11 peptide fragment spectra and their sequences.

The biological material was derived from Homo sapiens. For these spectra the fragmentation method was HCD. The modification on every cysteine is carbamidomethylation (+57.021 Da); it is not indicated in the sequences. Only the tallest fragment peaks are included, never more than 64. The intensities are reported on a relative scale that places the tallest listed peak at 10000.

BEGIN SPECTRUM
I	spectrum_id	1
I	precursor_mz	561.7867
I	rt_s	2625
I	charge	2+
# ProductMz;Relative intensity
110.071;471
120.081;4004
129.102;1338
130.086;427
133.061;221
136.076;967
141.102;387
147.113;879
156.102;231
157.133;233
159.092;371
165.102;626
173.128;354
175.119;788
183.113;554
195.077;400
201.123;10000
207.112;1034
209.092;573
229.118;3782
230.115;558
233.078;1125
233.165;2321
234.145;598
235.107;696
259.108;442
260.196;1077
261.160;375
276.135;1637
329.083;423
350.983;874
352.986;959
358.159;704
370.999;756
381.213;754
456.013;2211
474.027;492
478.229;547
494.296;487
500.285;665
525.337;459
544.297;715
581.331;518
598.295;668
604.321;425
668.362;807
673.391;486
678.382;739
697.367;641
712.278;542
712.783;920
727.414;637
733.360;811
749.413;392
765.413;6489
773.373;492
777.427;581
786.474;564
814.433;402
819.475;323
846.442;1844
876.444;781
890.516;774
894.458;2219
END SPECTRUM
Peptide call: DIEPSSLFSK
Est. probability: 0.99
Other possibilities: none in contention
Modified residues: none | Elemental formula: C50H79N11O18
Fragment annotation: 120.081 -> F immonium; 129.102 -> y(1)-H2O; 130.086 -> y(1)-NH3; 147.113 -> y(1); 201.123 -> a(2); 207.112 -> FS-CO internal; 229.118 -> b(2); 233.165 -> LF-CO internal; 234.145 -> y(2); 235.107 -> FS internal; 261.160 -> LF internal; 358.159 -> b(3); 381.213 -> y(3); 494.296 -> y(4); 581.331 -> y(5); 668.362 -> y(6); 765.413 -> y(7); 876.444 -> y(8)-H2O; 894.458 -> y(8)

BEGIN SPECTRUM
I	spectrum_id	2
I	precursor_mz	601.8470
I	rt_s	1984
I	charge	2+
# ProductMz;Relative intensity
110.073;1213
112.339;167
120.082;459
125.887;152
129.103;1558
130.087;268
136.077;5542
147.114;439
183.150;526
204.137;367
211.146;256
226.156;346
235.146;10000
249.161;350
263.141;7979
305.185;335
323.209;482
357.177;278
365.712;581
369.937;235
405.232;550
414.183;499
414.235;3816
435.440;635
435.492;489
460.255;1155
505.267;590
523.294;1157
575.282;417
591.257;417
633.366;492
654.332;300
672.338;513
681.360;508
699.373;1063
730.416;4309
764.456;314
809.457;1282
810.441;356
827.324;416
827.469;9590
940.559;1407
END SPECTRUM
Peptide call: VYLPPKAETGK
Est. probability: 0.99
Other possibilities: none in contention
Modified residues: none | Elemental formula: C56H91N13O16
Fragment annotation: 129.103 -> y(1)-H2O; 130.087 -> y(1)-NH3; 136.077 -> Y immonium; 147.114 -> y(1); 183.150 -> LP-CO internal; 204.137 -> y(2); 211.146 -> LP internal; 226.156 -> PK internal; 235.146 -> a(2); 263.141 -> b(2); 305.185 -> y(3); 323.209 -> PPK internal; 365.712 -> y(7)++; 405.232 -> y(8)-H2O++; 414.235 -> y(8)++; 505.267 -> y(5); 523.294 -> PPKAE internal; 633.366 -> y(6); 730.416 -> y(7); 809.457 -> y(8)-H2O; 810.441 -> y(8)-NH3; 827.469 -> y(8); 940.559 -> y(9)

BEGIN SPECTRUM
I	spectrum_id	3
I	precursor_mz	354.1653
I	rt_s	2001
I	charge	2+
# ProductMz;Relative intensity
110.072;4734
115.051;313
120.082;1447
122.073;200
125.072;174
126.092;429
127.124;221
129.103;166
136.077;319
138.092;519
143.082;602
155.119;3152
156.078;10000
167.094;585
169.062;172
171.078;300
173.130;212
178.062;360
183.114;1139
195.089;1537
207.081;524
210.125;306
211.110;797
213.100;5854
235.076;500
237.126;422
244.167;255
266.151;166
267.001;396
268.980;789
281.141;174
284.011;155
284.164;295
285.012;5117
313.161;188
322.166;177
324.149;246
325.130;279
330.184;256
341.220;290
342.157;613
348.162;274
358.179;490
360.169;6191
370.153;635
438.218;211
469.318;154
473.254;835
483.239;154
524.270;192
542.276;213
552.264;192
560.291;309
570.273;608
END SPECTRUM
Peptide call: M(ox)SIFGH
Est. probability: 0.98
Other possibilities: none in contention
Modified residues: oxidation on M1 | Elemental formula: C31H46N8O9S
Fragment annotation: 110.072 -> H immonium; 120.082 -> F immonium; 156.078 -> y(1); 171.078 -> b(2)-CH4SO; 195.089 -> y(2)-H2O; 207.081 -> a(2); 213.100 -> y(2); 235.076 -> b(2); 284.164 -> b(3)-CH4SO; 322.166 -> precursor-CH4SO++; 342.157 -> y(3)-H2O; 348.162 -> b(3); 360.169 -> y(3); 473.254 -> y(4); 542.276 -> y(5)-H2O; 560.291 -> y(5)

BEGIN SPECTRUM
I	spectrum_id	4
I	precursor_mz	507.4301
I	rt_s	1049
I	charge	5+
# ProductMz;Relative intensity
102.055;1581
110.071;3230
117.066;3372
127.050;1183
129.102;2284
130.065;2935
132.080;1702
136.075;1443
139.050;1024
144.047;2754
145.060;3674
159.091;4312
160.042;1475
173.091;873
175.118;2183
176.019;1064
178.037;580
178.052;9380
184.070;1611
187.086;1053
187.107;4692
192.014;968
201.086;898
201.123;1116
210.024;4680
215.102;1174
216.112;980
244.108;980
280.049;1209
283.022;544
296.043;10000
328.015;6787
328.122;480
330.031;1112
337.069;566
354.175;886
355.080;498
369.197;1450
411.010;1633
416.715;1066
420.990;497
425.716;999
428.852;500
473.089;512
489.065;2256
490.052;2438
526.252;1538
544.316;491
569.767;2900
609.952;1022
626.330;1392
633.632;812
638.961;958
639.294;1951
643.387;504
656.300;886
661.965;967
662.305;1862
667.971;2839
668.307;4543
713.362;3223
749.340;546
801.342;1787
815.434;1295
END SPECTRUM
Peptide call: GSGSGWSSSRGPYESGSGHSSGLGHR
Est. probability: 0.90
Other possibilities: none in contention
Modified residues: none | Elemental formula: C103H153N37O39
Fragment annotation: 102.055 -> E immonium; 110.071 -> H immonium; 117.066 -> a(2); 127.050 -> b(2)-H2O; 136.075 -> Y immonium; 145.060 -> b(2); 159.091 -> W immonium; 175.118 -> y(1); 184.070 -> b(3)-H2O; 328.122 -> b(5)-H2O; 369.197 -> y(3); 416.715 -> y(8)-H2O++; 425.716 -> y(8)++; 526.252 -> y(11)++; 569.767 -> y(12)++; 609.952 -> y(18)+++; 626.330 -> y(6); 638.961 -> y(19)+++; 639.294 -> y(19)+++ iso1; 667.971 -> y(20)+++; 668.307 -> y(20)+++ iso1; 713.362 -> y(7)

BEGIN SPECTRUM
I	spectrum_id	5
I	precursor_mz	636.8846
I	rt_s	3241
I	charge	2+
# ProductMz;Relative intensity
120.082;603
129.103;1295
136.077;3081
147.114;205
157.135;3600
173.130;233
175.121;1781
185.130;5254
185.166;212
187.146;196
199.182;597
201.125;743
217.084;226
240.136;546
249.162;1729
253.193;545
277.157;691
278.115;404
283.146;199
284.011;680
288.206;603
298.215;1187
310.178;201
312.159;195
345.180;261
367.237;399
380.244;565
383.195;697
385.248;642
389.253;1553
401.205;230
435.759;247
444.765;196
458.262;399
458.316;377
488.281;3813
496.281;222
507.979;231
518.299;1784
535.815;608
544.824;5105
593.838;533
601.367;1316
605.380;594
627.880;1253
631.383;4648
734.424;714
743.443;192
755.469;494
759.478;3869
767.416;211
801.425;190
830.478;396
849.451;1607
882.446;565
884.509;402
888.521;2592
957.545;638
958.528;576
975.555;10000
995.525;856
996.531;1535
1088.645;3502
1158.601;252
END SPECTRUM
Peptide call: ALISEKLETLR
Est. probability: 0.99
Other possibilities: none in contention
Modified residues: none | Elemental formula: C56H101N15O18
Fragment annotation: 157.135 -> a(2); 173.130 -> IS-CO internal; 175.121 -> y(1); 185.130 -> b(2); 201.125 -> IS internal; 217.084 -> SE internal; 288.206 -> y(2); 298.215 -> b(3); 345.180 -> SEK internal; 367.237 -> b(4)-H2O; 380.244 -> y(6)++; 385.248 -> b(4); 389.253 -> y(3); 435.759 -> y(7)-H2O++; 444.765 -> y(7)++; 458.262 -> ISEK internal; 488.281 -> y(8)++; 496.281 -> b(5)-H2O; 518.299 -> y(4); 535.815 -> y(9)-H2O++; 544.824 -> y(9)++; 601.367 -> y(10)++; 627.880 -> precursor-H2O++; 631.383 -> y(5); 755.469 -> b(7); 759.478 -> y(6); 884.509 -> b(8); 888.521 -> y(7); 957.545 -> y(8)-H2O; 958.528 -> y(8)-NH3; 975.555 -> y(8); 1088.645 -> y(9)

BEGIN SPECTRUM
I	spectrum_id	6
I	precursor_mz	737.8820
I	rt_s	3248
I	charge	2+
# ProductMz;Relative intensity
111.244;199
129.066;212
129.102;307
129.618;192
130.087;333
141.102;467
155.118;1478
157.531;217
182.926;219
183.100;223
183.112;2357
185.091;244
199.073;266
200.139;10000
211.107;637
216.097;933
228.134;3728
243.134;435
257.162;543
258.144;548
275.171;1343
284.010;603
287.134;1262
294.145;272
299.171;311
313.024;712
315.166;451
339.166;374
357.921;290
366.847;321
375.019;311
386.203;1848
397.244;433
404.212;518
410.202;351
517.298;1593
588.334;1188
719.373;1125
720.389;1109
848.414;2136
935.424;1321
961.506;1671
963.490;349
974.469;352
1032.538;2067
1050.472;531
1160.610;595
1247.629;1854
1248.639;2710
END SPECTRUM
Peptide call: NISQALEMALEQK
Est. probability: 0.99
Other possibilities: none in contention
Modified residues: none | Elemental formula: C62H107N17O22S
Fragment annotation: 129.102 -> y(1)-H2O; 130.087 -> y(1)-NH3; 200.139 -> a(2); 211.107 -> b(2)-NH3; 216.097 -> SQ internal; 228.134 -> b(2); 243.134 -> LE internal; 257.162 -> y(2)-H2O; 258.144 -> y(2)-NH3; 275.171 -> y(2); 287.134 -> SQA internal; 315.166 -> b(3); 386.203 -> y(3)-H2O; 404.212 -> y(3); 517.298 -> y(4); 588.334 -> y(5); 719.373 -> y(6); 848.414 -> y(7); 961.506 -> y(8); 1032.538 -> y(9); 1247.629 -> y(11); 1248.639 -> y(11) iso1

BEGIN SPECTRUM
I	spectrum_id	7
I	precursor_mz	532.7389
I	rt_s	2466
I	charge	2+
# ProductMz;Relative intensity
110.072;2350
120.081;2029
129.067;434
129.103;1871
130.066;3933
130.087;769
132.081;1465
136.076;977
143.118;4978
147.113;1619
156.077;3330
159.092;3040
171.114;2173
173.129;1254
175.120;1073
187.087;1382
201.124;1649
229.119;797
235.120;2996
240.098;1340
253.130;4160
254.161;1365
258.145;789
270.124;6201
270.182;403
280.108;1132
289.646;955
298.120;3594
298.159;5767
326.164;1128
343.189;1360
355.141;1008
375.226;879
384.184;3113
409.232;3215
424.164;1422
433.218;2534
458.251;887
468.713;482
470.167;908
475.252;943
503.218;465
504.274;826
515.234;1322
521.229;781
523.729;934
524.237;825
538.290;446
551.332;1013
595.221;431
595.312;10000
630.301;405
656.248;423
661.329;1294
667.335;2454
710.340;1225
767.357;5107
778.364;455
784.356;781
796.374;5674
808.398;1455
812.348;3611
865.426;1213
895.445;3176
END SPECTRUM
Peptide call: (pyro)-QWGDWRPH
Est. probability: 0.99
Other possibilities: none in contention
Modified residues: cyclisation to pyroglutamate on the N-terminus | Elemental formula: C50H61N15O12
Fragment annotation: 110.072 -> H immonium; 156.077 -> y(1); 159.092 -> W immonium; 235.120 -> y(2)-H2O; 253.130 -> y(2); 254.161 -> RP internal; 270.124 -> a(2); 280.108 -> b(2)-H2O; 289.646 -> y(4)-NH3++; 298.120 -> b(2); 298.159 -> y(4)++; 343.189 -> WR internal; 355.141 -> b(3); 384.184 -> y(6)++; 409.232 -> y(3); 468.713 -> y(7)-NH3++; 470.167 -> b(4); 515.234 -> GDWR internal; 595.312 -> y(4); 656.248 -> b(5); 710.340 -> y(5); 767.357 -> y(6); 784.356 -> a(6); 812.348 -> b(6)

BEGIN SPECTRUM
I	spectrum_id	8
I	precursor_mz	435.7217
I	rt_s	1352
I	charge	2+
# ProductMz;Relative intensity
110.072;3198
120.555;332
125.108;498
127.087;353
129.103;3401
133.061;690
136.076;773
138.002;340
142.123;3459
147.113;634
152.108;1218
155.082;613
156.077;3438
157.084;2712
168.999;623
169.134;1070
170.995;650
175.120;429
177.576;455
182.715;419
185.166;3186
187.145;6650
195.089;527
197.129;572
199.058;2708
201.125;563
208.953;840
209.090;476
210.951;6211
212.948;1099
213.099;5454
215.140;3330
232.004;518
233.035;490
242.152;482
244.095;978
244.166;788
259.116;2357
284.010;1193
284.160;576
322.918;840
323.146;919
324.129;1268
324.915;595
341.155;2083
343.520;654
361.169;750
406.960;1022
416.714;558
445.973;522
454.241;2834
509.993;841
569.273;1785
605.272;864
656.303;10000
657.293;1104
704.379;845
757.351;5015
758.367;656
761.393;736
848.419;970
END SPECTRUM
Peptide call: LTSDIQGH
Est. probability: 0.99
Other possibilities: none in contention
Modified residues: none | Elemental formula: C36H59N11O14
Fragment annotation: 110.072 -> H immonium; 156.077 -> y(1); 187.145 -> a(2); 195.089 -> y(2)-H2O; 197.129 -> b(2)-H2O; 213.099 -> y(2); 215.140 -> b(2); 242.152 -> IQ internal; 284.160 -> b(3)-H2O; 323.146 -> y(3)-H2O; 324.129 -> y(3)-NH3; 341.155 -> y(3); 454.241 -> y(4); 569.273 -> y(5); 656.303 -> y(6); 757.351 -> y(7)

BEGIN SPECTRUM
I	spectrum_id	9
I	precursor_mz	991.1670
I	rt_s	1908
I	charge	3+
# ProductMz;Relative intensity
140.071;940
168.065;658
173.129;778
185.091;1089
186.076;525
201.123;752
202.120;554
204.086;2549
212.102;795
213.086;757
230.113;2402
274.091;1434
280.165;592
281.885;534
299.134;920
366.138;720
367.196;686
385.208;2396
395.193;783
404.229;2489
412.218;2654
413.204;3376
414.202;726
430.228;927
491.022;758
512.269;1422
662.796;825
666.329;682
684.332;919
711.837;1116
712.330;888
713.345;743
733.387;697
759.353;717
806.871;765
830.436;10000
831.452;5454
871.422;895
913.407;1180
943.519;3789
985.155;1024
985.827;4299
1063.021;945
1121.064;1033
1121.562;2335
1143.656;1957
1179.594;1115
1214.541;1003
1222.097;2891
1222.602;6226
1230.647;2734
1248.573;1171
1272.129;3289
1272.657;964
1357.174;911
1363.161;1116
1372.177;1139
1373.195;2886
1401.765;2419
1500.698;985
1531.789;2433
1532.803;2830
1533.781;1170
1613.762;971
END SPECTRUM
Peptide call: QTSLVSDGETWHVMGISSLLPSLEAWK
Est. probability: 0.90
Other possibilities: none in contention
Modified residues: none | Elemental formula: C133H207N33O42S
Fragment annotation: 173.129 -> SL-CO internal; 185.091 -> PS internal; 201.123 -> SL internal; 202.120 -> a(2); 212.102 -> b(2)-H2O; 213.086 -> b(2)-NH3; 230.113 -> b(2); 299.134 -> b(3)-H2O; 367.196 -> y(6)++; 404.229 -> y(3); 412.218 -> b(4)-H2O; 413.204 -> b(4)-NH3; 430.228 -> b(4); 512.269 -> b(5)-NH3; 662.796 -> b(12)-NH3++; 684.332 -> PSLEAW internal; 711.837 -> b(13)-H2O++; 712.330 -> b(13)-NH3++; 713.345 -> b(7)-H2O; 733.387 -> y(6); 830.436 -> y(7); 871.422 -> b(16)++; 943.519 -> y(8); 985.155 -> precursor-H2O+++; 1063.021 -> b(20)-NH3++; 1121.064 -> y(20)++; 1121.562 -> y(20)++ iso1; 1222.097 -> y(22)++; 1222.602 -> y(22)++ iso1; 1363.161 -> y(25)-NH3++

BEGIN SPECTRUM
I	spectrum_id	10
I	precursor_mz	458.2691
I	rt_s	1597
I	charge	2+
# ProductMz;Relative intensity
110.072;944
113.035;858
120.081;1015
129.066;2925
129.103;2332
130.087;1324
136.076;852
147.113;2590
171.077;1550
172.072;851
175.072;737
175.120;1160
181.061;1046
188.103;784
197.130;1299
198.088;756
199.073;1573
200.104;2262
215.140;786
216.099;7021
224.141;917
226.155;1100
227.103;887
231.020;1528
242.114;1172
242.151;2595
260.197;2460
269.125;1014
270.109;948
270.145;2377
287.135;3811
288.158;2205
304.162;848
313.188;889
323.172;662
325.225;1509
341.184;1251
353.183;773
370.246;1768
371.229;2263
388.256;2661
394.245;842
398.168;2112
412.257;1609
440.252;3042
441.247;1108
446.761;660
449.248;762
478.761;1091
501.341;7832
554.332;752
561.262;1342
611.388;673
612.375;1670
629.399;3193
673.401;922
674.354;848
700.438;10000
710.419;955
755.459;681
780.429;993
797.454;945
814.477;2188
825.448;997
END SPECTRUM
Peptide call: TNAQIQIK
Est. probability: 0.99
Other possibilities: none in contention
Modified residues: none | Elemental formula: C39H70N12O13
Fragment annotation: 129.103 -> y(1)-H2O; 130.087 -> y(1)-NH3; 147.113 -> y(1); 188.103 -> a(2); 198.088 -> b(2)-H2O; 199.073 -> b(2)-NH3; 200.104 -> AQ internal; 216.099 -> b(2); 242.151 -> QI internal; 260.197 -> y(2); 269.125 -> b(3)-H2O; 270.109 -> b(3)-NH3; 287.135 -> b(3); 313.188 -> AQI internal; 370.246 -> y(3)-H2O; 371.229 -> y(3)-NH3; 388.256 -> y(3); 398.168 -> b(4)-NH3; 441.247 -> AQIQ internal; 501.341 -> y(4); 612.375 -> y(5)-NH3; 629.399 -> y(5); 700.438 -> y(6); 797.454 -> y(7)-NH3; 814.477 -> y(7)

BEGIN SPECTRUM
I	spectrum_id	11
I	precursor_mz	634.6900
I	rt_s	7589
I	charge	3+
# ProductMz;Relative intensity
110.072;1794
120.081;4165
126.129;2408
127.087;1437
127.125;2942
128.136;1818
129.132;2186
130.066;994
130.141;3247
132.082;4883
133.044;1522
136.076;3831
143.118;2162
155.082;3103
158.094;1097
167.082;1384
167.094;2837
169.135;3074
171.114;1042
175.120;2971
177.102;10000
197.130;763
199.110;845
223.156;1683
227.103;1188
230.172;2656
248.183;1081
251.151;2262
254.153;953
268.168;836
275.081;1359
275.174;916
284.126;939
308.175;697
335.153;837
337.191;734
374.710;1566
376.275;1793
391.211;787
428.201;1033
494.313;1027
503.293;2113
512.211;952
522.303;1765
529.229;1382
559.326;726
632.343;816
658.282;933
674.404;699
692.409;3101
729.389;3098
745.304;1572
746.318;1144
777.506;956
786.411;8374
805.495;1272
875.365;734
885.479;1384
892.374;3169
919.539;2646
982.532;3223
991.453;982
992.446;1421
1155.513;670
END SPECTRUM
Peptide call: HLGTLIGLNPVGPESQIR selected as M+1
Est. probability: 0.90
Other possibilities: none in contention
Modified residues: none | Elemental formula: C84H141N25O25
Fragment annotation: 110.072 -> H immonium; 158.094 -> y(1)-NH3; 175.120 -> y(1); 223.156 -> a(2); 251.151 -> b(2); 284.126 -> GPE internal; 308.175 -> b(3); 391.211 -> b(4)-H2O; 503.293 -> y(4); 522.303 -> b(5); 632.343 -> y(5); 674.404 -> b(7)-H2O; 692.409 -> b(7); 729.389 -> y(6); 786.411 -> y(7); 805.495 -> b(8); 885.479 -> y(8); 919.539 -> b(9); 982.532 -> y(9)